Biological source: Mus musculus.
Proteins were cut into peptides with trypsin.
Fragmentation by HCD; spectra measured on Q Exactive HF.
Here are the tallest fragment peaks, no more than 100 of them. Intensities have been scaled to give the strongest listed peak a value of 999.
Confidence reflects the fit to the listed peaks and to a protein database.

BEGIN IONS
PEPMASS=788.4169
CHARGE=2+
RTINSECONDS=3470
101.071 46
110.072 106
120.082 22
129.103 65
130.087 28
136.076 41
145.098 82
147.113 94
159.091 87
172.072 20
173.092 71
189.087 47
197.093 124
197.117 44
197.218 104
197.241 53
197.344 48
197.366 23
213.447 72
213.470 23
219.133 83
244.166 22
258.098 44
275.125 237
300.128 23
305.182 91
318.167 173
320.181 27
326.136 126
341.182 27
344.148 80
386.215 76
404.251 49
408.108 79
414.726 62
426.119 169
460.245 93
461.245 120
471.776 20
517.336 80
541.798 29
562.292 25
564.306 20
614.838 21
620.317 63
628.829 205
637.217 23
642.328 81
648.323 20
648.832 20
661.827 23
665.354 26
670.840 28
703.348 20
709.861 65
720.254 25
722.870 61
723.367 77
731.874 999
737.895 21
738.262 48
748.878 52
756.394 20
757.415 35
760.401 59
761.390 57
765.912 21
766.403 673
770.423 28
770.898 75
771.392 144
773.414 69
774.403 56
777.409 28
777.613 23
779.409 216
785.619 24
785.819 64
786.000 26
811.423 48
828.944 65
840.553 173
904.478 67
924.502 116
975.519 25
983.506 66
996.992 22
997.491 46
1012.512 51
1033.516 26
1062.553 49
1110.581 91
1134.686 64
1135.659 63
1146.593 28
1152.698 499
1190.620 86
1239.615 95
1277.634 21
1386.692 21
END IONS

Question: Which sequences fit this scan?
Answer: TAGRQSARLWETSI (0.99)

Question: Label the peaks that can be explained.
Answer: 219.133 is y2, 320.181 is y3, 904.478 is y7, 975.519 is y8, 1062.553 is y9, 1190.620 is y10, 737.895 is y13²⁺, 173.092 is b2, 386.215 is b4, 414.726 is b8²⁺, 564.306 is b10²⁺, 628.829 is b11²⁺, 722.870 is b13²⁺, 665.354 is y11-NH3²⁺, 1386.692 is y12-NH3, 811.423 is b8-NH3, 924.502 is b9-NH3, 1110.581 is b10-NH3, 1239.615 is b11-NH3, 620.317 is b11-NH3²⁺, 670.840 is b12-NH3²⁺, 145.098 is a2, 779.409 is prec-H2O²⁺, 101.071 is immonium Q, 159.091 is immonium W, 723.367 is b13²⁺ isotope

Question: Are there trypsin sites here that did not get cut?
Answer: The sequence shows 2: after R4 and R8.

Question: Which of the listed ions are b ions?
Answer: b2, b4, b8, b10, b11 and b13.